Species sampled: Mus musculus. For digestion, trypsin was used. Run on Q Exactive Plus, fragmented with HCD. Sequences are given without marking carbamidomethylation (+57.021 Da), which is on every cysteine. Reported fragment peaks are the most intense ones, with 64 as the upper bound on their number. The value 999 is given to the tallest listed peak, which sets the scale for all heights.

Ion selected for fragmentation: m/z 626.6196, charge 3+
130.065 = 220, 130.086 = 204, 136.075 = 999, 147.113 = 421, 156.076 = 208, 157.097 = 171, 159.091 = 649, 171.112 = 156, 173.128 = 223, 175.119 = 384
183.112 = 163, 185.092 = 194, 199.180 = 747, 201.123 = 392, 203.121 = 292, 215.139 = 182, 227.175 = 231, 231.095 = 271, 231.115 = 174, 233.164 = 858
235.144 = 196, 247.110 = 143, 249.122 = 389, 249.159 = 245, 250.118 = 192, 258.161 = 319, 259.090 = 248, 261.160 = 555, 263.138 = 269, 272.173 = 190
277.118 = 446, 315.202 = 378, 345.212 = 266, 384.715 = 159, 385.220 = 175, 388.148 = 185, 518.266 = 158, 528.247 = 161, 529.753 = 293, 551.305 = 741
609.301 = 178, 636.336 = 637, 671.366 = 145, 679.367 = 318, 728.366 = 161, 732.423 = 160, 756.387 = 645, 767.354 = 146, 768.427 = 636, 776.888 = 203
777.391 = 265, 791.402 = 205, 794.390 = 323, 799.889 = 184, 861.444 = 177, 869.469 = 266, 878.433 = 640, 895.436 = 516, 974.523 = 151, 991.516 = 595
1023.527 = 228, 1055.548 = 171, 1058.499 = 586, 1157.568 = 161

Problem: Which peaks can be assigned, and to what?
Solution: y1 +R = 175.119, y5 = 551.305, y6 +Q = 679.367, y7 +D = 794.390, y8 +T = 895.436, y9 +Y = 1058.499, y9^2+ = 529.753, y10 +V = 1157.568, b2 +EE = 259.090, b3-H2O = 388.148, a2 = 231.095, immonium Y = 136.075, immonium W = 159.091

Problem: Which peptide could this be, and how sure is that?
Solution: {"EEFEWVYTDQPHAAR": "99%"}

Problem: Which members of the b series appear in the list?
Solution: b2.